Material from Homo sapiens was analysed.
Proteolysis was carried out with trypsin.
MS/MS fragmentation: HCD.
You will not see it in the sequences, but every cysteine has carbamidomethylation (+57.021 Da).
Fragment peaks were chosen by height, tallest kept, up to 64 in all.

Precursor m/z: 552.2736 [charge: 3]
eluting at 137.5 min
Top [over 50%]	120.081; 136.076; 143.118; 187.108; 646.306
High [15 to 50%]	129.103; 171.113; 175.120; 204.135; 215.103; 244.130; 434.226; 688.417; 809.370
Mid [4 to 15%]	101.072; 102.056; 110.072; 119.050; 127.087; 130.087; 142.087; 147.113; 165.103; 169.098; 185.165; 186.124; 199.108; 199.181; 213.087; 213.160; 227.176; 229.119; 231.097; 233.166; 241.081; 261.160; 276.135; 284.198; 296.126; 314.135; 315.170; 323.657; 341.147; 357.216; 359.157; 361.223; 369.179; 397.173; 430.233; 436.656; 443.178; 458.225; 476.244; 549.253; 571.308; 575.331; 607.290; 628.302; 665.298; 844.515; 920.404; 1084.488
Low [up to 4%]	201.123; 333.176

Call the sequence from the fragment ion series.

Precursor m/z 552.2736 at 3+ works out to 1653.799 Da neutral mass.

In the y series, reading runs from the C-terminus and begins at water plus a proton (19.018):
y1 147.113: +128.095 = K
y2 204.135: +57.022 = G
y3 333.176: +129.041 = E
y4 434.226: +101.050 = T
y5 549.253: +115.027 = D
y6 646.306: +97.053 = P
y7 809.370: +163.064 = Y
y9 1084.488: +275.118 = maybe F + Q, or K + M(+15.99); order not shown
Last y ion to MH+: 570.32 = an open gap

Reading from the N-terminal end, the b series starts at a proton (1.007):
b2 215.103: +214.096 = maybe D + V; order not shown
b4 359.157: +144.054 = maybe G + S; order not shown
b5 458.225: +99.068 = V
b6 571.308: +113.083 = L/I

The steps fix (214.096 Da)(144.054 Da)VL(275.118 Da)YPDTEGK, where a mass stands for residues that they leave open. L is written for L/I.

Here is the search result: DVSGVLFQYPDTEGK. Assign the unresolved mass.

The gap of 214.096 is DV, calculated 214.095.
The gap of 144.054 is SG, calculated 144.053.
The gap of 275.118 is FQ, calculated 275.127.
Whole peptide: calculated 1653.789 Da, measured 1653.799.

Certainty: 0.99
Annotation:
101.072,Imm-Q
102.056,Imm-E
120.081,Imm-F
129.103,y1-H2O
130.087,y1-NH3
136.076,Imm-Y
147.113,y1
185.165,VL-CO internal
186.124,y2-H2O
187.108,a2
204.135,y2
213.087,PD internal
213.160,VL internal
215.103,b2
231.097,TE internal
233.166,LF-CO internal
244.130,VSG internal
261.160,LF internal
276.135,FQ internal
296.126,PDT-H2O internal
314.135,PDT internal
315.170,y3-H2O
323.657,y6(2+)
333.176,y3
341.147,b4-H2O
357.216,SGVL internal
359.157,b4
430.233,a5
434.226,y4
443.178,PDTE internal
458.225,b5
549.253,y5
571.308,b6
646.306,y6
809.370,y7
920.404,y8-NH3
1084.488,y9